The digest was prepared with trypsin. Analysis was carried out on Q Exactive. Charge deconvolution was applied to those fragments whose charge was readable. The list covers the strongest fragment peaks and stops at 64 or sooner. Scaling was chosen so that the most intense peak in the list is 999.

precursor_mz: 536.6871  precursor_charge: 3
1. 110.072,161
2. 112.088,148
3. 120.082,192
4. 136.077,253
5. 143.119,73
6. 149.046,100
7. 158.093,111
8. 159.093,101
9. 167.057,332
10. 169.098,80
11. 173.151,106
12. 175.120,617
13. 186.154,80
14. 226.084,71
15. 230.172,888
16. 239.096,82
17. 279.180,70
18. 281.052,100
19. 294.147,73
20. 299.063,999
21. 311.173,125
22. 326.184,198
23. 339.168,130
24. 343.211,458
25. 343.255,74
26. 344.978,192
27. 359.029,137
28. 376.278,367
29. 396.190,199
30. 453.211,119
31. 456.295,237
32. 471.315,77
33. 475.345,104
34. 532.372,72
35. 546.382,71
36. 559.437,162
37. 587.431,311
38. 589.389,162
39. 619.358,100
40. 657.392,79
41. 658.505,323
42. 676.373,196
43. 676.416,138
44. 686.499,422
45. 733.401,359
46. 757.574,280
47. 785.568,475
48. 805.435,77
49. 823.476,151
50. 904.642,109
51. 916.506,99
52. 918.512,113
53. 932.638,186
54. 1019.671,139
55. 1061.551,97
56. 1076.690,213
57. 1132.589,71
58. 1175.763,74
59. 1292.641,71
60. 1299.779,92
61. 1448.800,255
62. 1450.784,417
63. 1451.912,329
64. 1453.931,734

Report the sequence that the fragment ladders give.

From precursor m/z 536.6871 and charge 3+, the neutral mass comes to 1607.039 Da.

y series | from C-terminus | start H2O + H+ (19.018):
y1 376.278: +357.260 = K(+229.16)
y(n) 532.372: +156.094 = a gap consistent with R, or G + V
y(n) 589.389: +57.017 = G
y(n) 676.416: +87.027 = S
Subtract the last y ion from the whole peptide (MH+): 931.63 = a gap, left open

b series (read from the N-terminus; start 1.007, a proton):
b1 587.431: +586.424 = K(+229.16) with the terminal +229.16
b2 686.499: +99.068 = V
b3 785.568: +99.069 = V
b4 932.638: +147.070 = F
b5 1019.671: +87.033 = S
b6 1076.690: +57.019 = G
b7 1175.763: +99.073 = V
Taking water and the last b ion from MH+ leaves 414.27 = a gap consistent with G + K(+229.16)

Across the two ladders, b 1175.763 to the complement of y 376.278: 57.01 = G

Assigned peptide (+229.16)-K(+229.16)VVFSGVGK(+229.16), theoretical mass 1607.038 Da.

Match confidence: 99%
Peaks accounted for: {"120.082": "Imm-F", "230.172": "whole tag", "376.278": "y1", "532.372": "y3", "559.437": "a1", "587.431": "b1", "589.389": "y4", "658.505": "a2", "676.416": "y5", "686.499": "b2", "757.574": "a3", "785.568": "b3", "904.642": "a4", "932.638": "b4", "1019.671": "b5", "1076.690": "b6", "1175.763": "b7"}